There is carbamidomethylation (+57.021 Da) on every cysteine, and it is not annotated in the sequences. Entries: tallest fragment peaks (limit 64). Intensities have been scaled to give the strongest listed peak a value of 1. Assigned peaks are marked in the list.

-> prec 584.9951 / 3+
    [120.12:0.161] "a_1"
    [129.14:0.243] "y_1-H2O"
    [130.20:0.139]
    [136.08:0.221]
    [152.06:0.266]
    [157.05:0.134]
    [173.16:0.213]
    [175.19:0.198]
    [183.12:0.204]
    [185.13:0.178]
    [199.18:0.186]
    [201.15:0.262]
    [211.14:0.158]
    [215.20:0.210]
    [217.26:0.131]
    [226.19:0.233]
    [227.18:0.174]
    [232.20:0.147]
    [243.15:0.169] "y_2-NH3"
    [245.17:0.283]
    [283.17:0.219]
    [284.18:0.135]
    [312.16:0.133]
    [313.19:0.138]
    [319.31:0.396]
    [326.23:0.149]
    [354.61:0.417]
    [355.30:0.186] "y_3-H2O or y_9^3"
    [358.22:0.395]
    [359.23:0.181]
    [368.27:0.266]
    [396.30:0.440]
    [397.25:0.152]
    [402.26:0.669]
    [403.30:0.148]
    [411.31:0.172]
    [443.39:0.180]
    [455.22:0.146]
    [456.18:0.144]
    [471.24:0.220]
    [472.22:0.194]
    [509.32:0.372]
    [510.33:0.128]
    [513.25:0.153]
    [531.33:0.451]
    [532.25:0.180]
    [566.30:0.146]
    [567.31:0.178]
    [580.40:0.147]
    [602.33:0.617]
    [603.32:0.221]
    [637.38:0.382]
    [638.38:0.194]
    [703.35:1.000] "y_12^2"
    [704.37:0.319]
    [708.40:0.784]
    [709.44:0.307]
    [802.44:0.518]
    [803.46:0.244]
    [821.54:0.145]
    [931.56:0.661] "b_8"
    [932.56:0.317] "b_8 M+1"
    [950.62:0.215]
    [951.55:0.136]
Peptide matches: {"M[+15.9949]SLDINQIALHQLIK": "possible, 40%"}

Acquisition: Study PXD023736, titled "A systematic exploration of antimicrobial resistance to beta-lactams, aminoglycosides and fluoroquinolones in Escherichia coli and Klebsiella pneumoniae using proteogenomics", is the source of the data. Origin (species): Escherichia coli. Experimental condition: material: cell pellet; medium: Mueller-Hinton II broth; time: overnight culture. Cleavage enzyme: trypsin. Which instrument and fragmentation? Orbitrap Fusion Lumos and HCD. The fragment scans are low resolution (about ±0.5 m/z).